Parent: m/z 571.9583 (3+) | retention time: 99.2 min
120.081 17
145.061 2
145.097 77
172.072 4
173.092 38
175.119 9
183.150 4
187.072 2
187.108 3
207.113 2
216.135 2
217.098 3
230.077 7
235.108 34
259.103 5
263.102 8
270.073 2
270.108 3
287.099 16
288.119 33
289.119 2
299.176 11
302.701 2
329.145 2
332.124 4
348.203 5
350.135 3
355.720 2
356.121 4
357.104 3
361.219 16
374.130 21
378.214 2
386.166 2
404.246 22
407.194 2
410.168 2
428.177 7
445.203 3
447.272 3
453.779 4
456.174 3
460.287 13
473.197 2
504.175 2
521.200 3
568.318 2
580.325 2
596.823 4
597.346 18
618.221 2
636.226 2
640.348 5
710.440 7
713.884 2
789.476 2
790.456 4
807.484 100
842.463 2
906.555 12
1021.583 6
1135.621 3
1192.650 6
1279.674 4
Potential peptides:
* TADFSGNDVPLHVSVR 99%
PTMs: none
Chemical formula: C74H116N22O25
Calculated mass: 1712.8482 Da
Precursor mass error: +2.8 ppm
Bonds covered: 13 of 15
Measured neutral mass: 1712.853 Da
Stretches of unproven order: T1-A2, S14-V15
Peak identities:
m/z 175.119: y1
m/z 361.219: y3
m/z 460.287: y4
m/z 597.346: y5
m/z 299.176: y5(2+)
m/z 710.440: y6
m/z 355.720: y6(2+)
m/z 807.484: y7
m/z 404.246: y7(2+)
m/z 906.555: y8
m/z 453.779: y8(2+)
m/z 1021.583: y9
m/z 1135.621: y10
m/z 568.318: y10(2+)
m/z 1192.650: y11
m/z 596.823: y11(2+)
m/z 1279.674: y12
m/z 640.348: y12(2+)
m/z 713.884: y13(2+)
m/z 173.092: b2
m/z 288.119: b3
m/z 580.325: y5-17
m/z 789.476: y7-18
m/z 790.456: y7-17
m/z 270.108: b3-18
m/z 145.097: a2
m/z 145.061: internal SG
m/z 172.072: internal GN
m/z 187.072: internal AD
m/z 187.108: internal VS
m/z 207.113: internal FS-28
m/z 217.098: internal FS-18
m/z 230.077: internal ND
m/z 235.108: internal FS
m/z 259.103: internal SGN
m/z 263.102: internal DF
m/z 287.099: internal GND
m/z 329.145: internal NDV
m/z 332.124: internal DFS-18
m/z 348.203: internal PLH
m/z 350.135: internal DFS
m/z 374.130: internal SGND
m/z 386.166: internal GNDV
m/z 447.272: internal VPLH
m/z 120.081: F immonium

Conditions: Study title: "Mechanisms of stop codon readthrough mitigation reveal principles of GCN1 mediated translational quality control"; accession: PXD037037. The study covers Caenorhabditis elegans and Homo sapiens. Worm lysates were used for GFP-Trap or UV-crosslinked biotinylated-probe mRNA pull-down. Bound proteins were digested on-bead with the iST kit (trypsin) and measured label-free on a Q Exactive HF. The digest was prepared with trypsin. Run on Q Exactive HF, fragmented with HCD.